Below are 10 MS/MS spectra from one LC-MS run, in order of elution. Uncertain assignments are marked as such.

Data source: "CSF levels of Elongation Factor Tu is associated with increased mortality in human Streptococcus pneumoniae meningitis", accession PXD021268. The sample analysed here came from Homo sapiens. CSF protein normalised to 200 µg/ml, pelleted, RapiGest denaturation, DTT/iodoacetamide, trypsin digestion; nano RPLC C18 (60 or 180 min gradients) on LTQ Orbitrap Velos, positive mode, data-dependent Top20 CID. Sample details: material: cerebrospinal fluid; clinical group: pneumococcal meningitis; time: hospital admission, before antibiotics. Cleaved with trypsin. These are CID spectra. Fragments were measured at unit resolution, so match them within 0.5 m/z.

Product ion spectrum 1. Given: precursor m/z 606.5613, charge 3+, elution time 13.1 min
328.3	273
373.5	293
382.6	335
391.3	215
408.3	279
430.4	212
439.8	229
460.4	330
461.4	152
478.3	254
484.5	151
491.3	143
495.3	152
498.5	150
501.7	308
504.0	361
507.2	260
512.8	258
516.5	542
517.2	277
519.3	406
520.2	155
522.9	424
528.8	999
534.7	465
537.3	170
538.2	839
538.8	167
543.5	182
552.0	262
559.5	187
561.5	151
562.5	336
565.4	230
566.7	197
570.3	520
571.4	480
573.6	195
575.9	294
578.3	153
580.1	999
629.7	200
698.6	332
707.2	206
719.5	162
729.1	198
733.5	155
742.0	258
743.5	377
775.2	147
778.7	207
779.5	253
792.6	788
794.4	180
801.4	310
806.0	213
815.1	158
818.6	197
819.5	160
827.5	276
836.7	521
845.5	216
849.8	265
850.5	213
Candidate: TDTSHHDQDHPTFNK, carrying a calcium ion in place of two protons (+37.947 Da) at an undetermined site
Posterior probability: 90%
Interpreted peaks: 538.2 (b9(2+)); 836.7 (b14(2+)); 570.3 (y9(2+)); 534.7 (y13(3+)); 743.5 (y6); 801.4 (y13(2+)); 408.3 (y3); 512.8 (y8(2+)); 779.5 (b13(2+)); 794.4 (b7); 491.3 (y4-18)

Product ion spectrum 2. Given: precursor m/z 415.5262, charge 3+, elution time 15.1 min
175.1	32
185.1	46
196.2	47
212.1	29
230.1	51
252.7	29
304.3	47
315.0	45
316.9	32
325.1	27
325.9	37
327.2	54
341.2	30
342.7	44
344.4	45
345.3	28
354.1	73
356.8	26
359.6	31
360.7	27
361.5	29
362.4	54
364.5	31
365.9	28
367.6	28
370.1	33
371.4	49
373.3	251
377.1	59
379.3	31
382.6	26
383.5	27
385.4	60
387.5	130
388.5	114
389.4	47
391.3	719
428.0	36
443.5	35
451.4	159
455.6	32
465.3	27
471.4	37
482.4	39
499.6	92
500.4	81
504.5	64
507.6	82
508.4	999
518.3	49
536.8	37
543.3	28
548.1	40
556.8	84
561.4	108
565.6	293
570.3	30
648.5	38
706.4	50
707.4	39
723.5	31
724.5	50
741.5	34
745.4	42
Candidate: NN(+0.98)NRPSGISER
Posterior probability: 45%
Competing matches: N(+0.98)NNRPSGISER (confidence 40%); NNN(+0.98)RPSGISER (confidence 15%)
Interpreted peaks, assuming the first: 508.4 (y9(2+)); 391.3 (y3); 373.3 (y7(2+) or y3-18); 451.4 (y8(2+)); 561.4 (y5); 556.8 (y10-18(2+)); 504.5 (y4); 304.3 (y2); 745.4 (y7); 648.5 (y6); 741.5 (b7)

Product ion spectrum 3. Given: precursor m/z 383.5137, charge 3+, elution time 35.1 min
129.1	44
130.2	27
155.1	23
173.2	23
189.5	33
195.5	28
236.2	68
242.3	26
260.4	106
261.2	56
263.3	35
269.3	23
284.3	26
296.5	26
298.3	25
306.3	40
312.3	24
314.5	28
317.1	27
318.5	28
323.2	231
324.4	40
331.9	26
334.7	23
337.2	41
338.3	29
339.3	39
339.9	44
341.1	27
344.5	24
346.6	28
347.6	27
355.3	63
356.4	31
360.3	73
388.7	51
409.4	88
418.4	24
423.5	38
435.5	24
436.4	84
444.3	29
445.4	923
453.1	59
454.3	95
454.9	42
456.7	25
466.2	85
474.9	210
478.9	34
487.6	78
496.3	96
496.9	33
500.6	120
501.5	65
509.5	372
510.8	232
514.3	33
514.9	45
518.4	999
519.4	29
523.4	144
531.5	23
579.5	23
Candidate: no confident match

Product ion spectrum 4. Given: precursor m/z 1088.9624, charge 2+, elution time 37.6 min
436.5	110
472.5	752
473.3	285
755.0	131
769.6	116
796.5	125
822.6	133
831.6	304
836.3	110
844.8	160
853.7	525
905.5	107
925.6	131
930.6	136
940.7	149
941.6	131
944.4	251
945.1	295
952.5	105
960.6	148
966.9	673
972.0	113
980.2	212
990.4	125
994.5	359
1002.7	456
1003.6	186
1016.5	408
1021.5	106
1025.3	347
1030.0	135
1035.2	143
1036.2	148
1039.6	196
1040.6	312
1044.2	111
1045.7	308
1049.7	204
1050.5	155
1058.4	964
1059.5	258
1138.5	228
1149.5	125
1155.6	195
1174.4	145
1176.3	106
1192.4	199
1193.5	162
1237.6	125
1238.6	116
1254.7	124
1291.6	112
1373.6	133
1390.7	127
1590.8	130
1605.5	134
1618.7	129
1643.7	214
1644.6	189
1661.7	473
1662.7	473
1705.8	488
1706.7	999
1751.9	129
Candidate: TPEVTC(+57.02)VVVDVSHEDPEVK plus a calcium ion in place of two protons (+37.947 Da), site not determined
Posterior probability: 90%
Interpreted peaks: 472.5 (y4); 853.7 (y7 or b15(2+)); 1705.8 (b15); 473.3 (y4 M+1); 1138.5 (b10); 1192.4 (y10); 1039.6 (y9); 1193.5 (y10 M+1); 940.7 (y8); 1373.6 (y12-17); 925.6 (y16(2+)); 1590.8 (b14); 1390.7 (y12); 1237.6 (b11); 1238.6 (b11 M+1); 769.6 (b7-18); 1291.6 (y11); 1021.5 (y9-18)

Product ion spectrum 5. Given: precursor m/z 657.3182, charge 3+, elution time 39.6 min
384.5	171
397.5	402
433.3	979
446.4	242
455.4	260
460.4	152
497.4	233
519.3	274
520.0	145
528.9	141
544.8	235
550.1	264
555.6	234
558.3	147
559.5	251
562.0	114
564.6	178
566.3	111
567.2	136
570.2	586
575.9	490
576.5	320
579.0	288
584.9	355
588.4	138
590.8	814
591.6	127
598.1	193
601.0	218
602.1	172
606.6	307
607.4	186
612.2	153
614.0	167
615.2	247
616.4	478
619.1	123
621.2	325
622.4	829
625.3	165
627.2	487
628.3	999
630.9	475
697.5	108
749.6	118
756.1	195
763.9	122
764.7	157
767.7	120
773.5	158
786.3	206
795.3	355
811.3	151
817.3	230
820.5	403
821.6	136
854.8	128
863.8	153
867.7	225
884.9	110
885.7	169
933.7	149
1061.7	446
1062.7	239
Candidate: SLHTLFGDKLC(+57.02)TVATLR, carrying a calcium ion in place of two protons (+37.947 Da) at an undetermined site
Posterior probability: 90%
Interpreted peaks: 590.8 (y15(3+)); 575.9 (b10(2+)); 1061.7 (y9); 820.5 (y7); 519.3 (b9(2+)); 455.4 (b8(2+)); 559.5 (y5); 1062.7 (y9 M+1); 817.3 (y14(2+)); 756.1 (b13(2+)); 885.7 (y15(2+)); 460.4 (y4); 821.6 (y7 M+1)

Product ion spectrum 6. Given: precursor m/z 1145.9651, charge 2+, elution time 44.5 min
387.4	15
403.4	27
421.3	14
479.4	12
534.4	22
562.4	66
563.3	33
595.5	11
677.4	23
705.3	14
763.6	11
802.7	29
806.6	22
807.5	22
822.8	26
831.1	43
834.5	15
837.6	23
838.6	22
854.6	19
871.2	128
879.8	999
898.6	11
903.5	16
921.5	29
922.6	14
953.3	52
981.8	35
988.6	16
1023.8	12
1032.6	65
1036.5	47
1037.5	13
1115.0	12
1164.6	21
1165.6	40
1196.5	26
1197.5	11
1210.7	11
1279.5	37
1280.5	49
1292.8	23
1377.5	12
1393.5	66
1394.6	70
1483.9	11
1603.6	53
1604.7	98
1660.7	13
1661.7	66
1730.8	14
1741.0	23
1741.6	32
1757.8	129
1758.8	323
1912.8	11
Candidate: DLTGFPGPLNDQDN(+0.98)EDC(+57.02)INR
Posterior probability: 65%
Competing matches: DLTGFPGPLNDQDNEDC(+57.02)IN(+0.98)R (confidence 30%)
Interpreted peaks, assuming the first: 879.8 (y15(2+)); 1757.8 (y15); 871.2 (y15-17(2+)); 1394.6 (y11 M+1); 562.4 (y4); 1393.5 (y11); 1603.6 (y13); 1036.5 (y8); 831.1 (y14(2+)); 1279.5 (y10); 563.3 (y4 M+1); 802.7 (y13(2+)); 921.5 (y7); 677.4 (y5); 806.6 (y6); 534.4 (b5); 1164.6 (y9); 922.6 (y7 M+1); 1037.5 (y8 M+1)

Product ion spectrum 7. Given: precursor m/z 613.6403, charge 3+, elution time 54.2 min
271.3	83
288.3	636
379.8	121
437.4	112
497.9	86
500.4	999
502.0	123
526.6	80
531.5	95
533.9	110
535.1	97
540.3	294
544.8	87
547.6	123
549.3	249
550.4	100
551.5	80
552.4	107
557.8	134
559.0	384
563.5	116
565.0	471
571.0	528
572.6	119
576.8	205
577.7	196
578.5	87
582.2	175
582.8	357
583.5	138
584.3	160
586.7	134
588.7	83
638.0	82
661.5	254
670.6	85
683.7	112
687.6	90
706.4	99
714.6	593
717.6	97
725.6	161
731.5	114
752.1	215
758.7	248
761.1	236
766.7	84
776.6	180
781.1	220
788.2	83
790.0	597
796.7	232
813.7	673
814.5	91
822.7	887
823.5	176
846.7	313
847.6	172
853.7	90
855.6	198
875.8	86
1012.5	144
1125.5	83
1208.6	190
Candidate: FLEQELETITIPDLR, carrying a sodium ion in place of a proton (+21.982 Da) at an undetermined site
Posterior probability: 90%
Interpreted peaks: 500.4 (y4); 288.3 (y2); 790.0 (y13(2+)); 714.6 (y6); 846.7 (y14(2+)); 540.3 (y9(2+)); 661.5 (y11(2+) or b11-18(2+)); 776.6 (b13(2+)); 725.6 (y12(2+)); 1012.5 (b8); 563.5 (b9(2+)); 670.6 (b11(2+)); 1125.5 (b9)

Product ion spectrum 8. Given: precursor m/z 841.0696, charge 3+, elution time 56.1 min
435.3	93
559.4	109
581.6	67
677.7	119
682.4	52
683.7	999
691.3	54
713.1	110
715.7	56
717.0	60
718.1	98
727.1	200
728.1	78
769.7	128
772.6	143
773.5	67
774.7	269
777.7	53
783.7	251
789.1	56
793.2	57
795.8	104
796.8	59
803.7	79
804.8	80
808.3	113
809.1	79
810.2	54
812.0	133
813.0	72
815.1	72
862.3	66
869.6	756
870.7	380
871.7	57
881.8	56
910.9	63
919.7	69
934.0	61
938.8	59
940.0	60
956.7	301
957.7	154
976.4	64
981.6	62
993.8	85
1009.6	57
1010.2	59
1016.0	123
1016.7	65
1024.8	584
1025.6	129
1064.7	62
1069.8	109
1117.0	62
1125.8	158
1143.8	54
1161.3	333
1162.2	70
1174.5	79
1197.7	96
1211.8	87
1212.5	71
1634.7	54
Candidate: no confident match

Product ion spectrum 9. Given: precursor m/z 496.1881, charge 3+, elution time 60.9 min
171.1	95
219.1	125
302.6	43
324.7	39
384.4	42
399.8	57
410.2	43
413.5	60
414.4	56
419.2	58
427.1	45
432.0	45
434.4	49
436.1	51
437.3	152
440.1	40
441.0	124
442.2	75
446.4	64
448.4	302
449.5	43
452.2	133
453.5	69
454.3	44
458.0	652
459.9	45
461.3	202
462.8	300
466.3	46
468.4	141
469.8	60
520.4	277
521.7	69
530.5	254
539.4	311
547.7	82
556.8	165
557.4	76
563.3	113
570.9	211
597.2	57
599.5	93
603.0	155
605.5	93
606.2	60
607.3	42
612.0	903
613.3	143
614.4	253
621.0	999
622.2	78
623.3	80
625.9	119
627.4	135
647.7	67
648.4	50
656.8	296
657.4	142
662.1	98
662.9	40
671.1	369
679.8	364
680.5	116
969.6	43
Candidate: no confident match

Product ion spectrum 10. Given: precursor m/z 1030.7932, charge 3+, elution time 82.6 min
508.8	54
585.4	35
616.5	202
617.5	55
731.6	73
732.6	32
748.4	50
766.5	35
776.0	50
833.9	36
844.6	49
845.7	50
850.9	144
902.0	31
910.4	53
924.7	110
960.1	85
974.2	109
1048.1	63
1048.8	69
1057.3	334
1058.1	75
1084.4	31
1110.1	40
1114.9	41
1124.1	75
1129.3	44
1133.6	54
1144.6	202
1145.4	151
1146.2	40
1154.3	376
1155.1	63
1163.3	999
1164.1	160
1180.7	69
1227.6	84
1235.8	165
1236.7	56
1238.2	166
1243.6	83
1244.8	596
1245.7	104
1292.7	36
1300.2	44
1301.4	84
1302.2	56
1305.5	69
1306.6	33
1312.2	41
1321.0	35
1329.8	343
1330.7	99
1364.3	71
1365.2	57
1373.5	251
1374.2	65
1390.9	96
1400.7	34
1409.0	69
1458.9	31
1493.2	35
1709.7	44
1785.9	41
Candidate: GGC(+57.02)ASGLYPDAFAPVAQFVNWIDSIIQR plus a calcium ion in place of two protons (+37.947 Da), site not determined
Posterior probability: 90%
Interpreted peaks: 1163.3 (y20(2+)); 1244.8 (y21(2+)); 1154.3 (y20-18(2+)); 1329.8 (y23(2+)); 1373.5 (y24(2+)); 616.5 (y5); 1144.6 (y9); 1238.2 (b23(2+)); 1235.8 (y21-18(2+)); 1145.4 (y9 M+1); 850.9 (b17(2+)); 924.7 (b18(2+)); 974.2 (b19(2+)); 1390.9 (y11); 1301.4 (y22(2+)); 1243.6 (y10); 1124.1 (b21(2+)); 731.6 (y6); 1305.5 (b13); 1409.0 (y25(2+)); 1180.7 (b22(2+)); 617.5 (y5 M+1); 748.4 (b8-18); 844.6 (y7); 1785.9 (y15); 766.5 (b8); 585.4 (b7-18); 1306.6 (b13 M+1); 732.6 (y6 M+1); 1458.9 (b27(2+))